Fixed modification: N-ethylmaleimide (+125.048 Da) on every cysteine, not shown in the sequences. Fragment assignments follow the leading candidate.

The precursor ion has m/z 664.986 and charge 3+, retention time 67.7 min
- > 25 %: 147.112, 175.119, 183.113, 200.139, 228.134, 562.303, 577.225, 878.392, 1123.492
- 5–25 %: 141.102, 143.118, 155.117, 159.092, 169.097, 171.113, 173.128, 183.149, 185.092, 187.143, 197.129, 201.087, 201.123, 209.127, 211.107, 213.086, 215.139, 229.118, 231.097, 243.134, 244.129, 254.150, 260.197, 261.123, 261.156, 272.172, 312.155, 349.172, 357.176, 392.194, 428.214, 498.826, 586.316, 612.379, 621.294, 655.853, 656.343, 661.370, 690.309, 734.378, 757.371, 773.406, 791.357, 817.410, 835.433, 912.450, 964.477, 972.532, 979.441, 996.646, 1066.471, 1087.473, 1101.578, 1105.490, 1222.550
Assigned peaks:
- AV-CO internal, 143.118
- y1, 147.112
- AV internal, 171.113
- TL-CO internal, 187.143
- TL-H2O internal, 197.129
- a2, 200.139
- EA internal, 201.087
- VE-CO internal, 201.123
- b2-NH3, 211.107
- ET-H2O internal, 213.086
- TL internal, 215.139
- b2, 228.134
- VE internal, 229.118
- ET internal, 231.097
- LE internal, 243.134
- y2-H2O, 244.129
- y3, 349.172
- b3, 357.176
- b4, 428.214
- y4, 577.225
- y5, 690.309
- b7, 757.371
- y6, 791.357
- y7, 878.392
- y8, 979.441
- y9, 1066.471
- y10-H2O, 1105.490
- y10, 1123.492
Matches:
1. NLEAVETLGSTSTICSDK 0.99
Mods: only the fixed ones; Formula: C82H137N21O34S; Bonds covered: 13 of 17

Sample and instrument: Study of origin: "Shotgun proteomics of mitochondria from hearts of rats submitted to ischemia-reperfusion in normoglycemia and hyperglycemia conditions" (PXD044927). Origin (species): Rattus norvegicus. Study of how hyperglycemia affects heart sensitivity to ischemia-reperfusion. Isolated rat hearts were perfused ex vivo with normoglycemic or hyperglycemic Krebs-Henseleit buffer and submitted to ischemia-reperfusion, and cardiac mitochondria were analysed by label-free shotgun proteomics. The digest was prepared with trypsin. Acquisition was done on Q Exactive HF.